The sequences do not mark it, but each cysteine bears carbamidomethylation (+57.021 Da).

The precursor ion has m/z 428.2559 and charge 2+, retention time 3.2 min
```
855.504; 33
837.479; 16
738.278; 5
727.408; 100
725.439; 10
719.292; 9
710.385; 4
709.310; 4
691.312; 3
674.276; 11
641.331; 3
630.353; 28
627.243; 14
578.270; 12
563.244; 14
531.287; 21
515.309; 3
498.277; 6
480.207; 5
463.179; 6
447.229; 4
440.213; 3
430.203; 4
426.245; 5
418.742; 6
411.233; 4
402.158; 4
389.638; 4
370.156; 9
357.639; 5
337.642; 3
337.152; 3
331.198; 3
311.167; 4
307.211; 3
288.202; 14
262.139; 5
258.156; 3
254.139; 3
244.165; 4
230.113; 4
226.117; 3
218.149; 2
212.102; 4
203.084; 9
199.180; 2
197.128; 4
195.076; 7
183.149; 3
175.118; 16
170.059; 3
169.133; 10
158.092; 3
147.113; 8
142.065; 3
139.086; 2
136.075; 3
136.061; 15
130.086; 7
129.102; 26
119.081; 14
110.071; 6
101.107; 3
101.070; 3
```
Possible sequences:
#1 KPVNELR (0.95)
Modified residues: none
Molecular formula: C37H66N12O11
Monoisotopic mass: 854.4974 Da
Precursor error: -0.2 ppm
Bond coverage: 5 of 6
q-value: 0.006
Measured neutral mass: 854.497 Da
Order not fixed by the main ion series: N4-E5
Ions assigned: 101.107 a1, 158.092 y1-NH3, 175.118 y1, 288.202 y2, 307.211 b3-H2O, 440.213 PVNE internal, 531.287 y4, 630.353 y5, 710.385 y6-NH3, 727.408 y6, 855.504 precursor

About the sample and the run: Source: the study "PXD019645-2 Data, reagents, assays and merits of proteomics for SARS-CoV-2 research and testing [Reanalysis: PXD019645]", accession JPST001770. Protease: trypsin. What were the spectra measured on? Orbitrap Fusion Lumos.